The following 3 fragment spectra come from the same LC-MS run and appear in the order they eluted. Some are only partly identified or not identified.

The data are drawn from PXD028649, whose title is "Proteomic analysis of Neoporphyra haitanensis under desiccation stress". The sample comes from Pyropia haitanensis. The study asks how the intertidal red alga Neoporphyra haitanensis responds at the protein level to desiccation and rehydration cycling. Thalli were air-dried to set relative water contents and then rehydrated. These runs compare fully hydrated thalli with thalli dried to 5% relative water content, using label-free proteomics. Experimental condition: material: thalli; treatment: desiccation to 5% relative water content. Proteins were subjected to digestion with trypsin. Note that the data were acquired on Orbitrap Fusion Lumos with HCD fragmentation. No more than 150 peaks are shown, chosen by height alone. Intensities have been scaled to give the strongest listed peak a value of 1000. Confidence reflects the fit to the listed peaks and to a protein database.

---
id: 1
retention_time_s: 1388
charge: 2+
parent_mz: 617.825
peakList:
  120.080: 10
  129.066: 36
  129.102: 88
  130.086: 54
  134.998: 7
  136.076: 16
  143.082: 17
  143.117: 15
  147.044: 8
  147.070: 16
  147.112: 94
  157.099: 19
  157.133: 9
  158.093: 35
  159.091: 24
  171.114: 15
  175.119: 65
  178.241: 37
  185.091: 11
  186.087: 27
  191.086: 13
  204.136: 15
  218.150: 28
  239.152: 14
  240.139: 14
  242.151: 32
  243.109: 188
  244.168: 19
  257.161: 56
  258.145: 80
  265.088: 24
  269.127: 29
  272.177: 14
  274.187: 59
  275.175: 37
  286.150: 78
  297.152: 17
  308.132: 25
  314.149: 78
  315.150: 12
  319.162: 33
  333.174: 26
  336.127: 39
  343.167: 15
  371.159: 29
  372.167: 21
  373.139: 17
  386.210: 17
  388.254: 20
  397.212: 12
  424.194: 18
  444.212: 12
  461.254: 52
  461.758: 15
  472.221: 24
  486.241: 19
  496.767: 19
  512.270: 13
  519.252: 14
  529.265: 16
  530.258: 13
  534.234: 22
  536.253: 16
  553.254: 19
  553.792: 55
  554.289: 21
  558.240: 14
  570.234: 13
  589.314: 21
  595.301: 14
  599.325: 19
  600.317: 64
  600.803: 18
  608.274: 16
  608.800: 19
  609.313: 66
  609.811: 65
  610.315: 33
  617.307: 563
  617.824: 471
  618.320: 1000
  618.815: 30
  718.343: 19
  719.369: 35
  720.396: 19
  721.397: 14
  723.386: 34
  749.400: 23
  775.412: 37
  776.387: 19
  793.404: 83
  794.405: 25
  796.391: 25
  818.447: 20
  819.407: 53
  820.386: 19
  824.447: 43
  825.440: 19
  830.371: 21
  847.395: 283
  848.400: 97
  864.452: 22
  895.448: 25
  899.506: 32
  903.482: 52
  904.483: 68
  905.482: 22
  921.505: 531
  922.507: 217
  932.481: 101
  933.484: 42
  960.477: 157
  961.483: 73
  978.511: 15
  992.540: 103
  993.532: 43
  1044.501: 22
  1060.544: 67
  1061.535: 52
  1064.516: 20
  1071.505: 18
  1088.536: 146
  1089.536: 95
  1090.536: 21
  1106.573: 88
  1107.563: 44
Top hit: unidentified

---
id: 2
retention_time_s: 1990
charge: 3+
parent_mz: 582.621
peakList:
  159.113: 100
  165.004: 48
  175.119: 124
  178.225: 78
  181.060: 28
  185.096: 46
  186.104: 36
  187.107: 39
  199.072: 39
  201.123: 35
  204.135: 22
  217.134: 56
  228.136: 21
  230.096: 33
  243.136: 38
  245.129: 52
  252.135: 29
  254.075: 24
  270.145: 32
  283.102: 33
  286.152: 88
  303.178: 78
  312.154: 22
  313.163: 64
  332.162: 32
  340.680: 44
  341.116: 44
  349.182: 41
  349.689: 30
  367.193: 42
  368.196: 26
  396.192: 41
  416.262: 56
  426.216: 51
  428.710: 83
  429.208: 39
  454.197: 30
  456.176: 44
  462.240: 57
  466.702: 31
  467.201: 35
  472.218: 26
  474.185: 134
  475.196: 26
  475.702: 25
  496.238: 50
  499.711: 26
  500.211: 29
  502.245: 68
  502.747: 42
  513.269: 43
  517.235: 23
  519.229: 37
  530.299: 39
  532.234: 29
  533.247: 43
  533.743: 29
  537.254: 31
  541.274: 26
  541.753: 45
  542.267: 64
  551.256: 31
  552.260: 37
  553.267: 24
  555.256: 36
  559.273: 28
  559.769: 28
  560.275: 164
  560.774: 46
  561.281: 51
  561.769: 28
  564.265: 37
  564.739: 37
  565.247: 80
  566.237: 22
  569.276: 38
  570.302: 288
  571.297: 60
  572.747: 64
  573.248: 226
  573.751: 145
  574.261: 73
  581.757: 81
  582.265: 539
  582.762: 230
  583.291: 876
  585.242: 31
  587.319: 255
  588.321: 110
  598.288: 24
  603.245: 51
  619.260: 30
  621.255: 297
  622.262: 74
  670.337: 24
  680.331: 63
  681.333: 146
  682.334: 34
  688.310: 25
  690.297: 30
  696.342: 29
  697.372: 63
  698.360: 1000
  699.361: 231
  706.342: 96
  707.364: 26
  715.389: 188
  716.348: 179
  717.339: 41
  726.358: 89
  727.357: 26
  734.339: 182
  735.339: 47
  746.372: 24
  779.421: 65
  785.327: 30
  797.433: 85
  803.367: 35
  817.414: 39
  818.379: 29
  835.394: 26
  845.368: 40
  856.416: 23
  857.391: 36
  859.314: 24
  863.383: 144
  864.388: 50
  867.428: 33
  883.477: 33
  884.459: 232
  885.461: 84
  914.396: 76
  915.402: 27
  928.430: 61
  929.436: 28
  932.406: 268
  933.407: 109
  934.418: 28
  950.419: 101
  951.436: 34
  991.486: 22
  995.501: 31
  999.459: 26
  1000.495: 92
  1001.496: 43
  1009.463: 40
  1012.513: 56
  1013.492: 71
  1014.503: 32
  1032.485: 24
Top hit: FPSSSDLES[Dehydrated]VQGNIQR
Confidence in the match: 0.85
Bond coverage: 12 of 15; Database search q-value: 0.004
Identified fragments:
175.119 y1
181.060 int. ES[Dehydrated]-H2O
199.072 int. ES[Dehydrated]
217.134 a2
228.136 int. VQ
243.136 int. LE
245.129 b2
286.152 y2-NH3
303.178 y2
312.154 int. LES[Dehydrated]
332.162 b3
349.689 y6-NH3²⁺
416.262 y3
474.185 int. PSSSD
530.299 y4
570.302 y5-NH3
587.319 y5
588.321 y5 13C
603.245 b6-H2O
621.255 b6
622.262 b6 13C
698.360 y6-NH3
699.361 y6-NH3 13C
706.342 a7
715.389 y6
734.339 b7
735.339 b7 13C
797.433 y7-NH3
845.368 b8-H2O
863.383 b8
864.388 b8 13C
883.477 y8
914.396 b9-H2O
915.402 b9-H2O 13C
932.406 b9
933.407 b9 13C
934.418 b9 13C2
995.501 y9-NH3
1012.513 y9

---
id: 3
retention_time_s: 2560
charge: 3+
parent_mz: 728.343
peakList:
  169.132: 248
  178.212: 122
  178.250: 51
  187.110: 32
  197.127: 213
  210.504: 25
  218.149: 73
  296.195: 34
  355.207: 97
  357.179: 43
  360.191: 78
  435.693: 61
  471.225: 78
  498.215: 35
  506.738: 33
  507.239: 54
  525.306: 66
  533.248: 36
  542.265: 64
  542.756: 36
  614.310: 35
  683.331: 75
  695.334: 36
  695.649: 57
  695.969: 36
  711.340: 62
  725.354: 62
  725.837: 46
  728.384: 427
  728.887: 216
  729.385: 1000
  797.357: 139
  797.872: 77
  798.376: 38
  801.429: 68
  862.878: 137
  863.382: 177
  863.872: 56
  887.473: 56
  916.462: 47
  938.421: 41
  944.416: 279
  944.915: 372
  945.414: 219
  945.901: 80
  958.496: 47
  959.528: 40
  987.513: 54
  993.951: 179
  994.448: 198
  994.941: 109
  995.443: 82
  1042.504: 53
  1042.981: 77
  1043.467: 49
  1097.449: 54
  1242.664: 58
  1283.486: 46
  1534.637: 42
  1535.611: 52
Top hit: VPVYMGSPEDVADFEAVHAK with a sodium ion in place of a proton (+21.982 Da); the site is not settled
Confidence in the match: 0.90
Identified fragments:
169.132 a2
197.127 b2
218.149 y2
296.195 b3
355.207 y3
360.191 int. PVY
525.306 y5
797.357 y15²⁺
801.429 y7
862.878 y16²⁺
863.382 y16²⁺ 13C
916.462 y8
944.416 y17²⁺
944.915 y17²⁺ 13C
945.414 y17²⁺ 13C2
993.951 y18²⁺
994.448 y18²⁺ 13C
1097.449 b10